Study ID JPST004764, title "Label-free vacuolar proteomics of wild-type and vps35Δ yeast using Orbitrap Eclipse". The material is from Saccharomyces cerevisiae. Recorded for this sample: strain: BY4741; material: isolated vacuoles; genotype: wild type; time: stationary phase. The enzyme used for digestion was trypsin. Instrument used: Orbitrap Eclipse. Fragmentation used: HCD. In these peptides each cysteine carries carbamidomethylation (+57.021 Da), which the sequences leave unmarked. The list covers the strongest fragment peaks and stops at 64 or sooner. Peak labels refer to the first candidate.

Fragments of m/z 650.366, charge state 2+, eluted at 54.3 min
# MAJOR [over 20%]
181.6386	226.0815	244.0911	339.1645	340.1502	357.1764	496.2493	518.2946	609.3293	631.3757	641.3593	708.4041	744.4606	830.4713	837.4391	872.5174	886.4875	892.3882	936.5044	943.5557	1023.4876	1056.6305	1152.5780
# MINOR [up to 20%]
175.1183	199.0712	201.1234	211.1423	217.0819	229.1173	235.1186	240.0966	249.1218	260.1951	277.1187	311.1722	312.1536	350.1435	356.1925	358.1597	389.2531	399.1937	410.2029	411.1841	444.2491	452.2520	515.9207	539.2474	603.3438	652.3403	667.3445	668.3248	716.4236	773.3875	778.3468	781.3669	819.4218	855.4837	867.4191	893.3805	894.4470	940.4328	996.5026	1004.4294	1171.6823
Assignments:
mz,ion
175.1183,y1
389.2531,y3
518.2946,y4
631.3757,y5
744.4606,y6
872.5174,y7
943.5557,y8
1056.6305,y9
1171.6823,y10
244.0911,b2
357.1764,b3
855.4837,y7-NH3
226.0815,b2-H2O
339.1645,b3-H2O
340.1502,b3-NH3
410.2029,b4-H2O
411.1841,b4-NH3
539.2474,b5-NH3
894.4470,b8-NH3
641.3593,p-H2O++
201.1234,DL-CO internal
229.1173,DL internal
Best candidate: QDLAQIIELTR
ID confidence: secure
Formula: C56H98N16O19
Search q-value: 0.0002
Protein: Aldehyde dehydrogenase [NAD(P)+] 2 (ALD3, P54114)
Species: Saccharomyces cerevisiae
Measured neutral mass: 1298.717 Da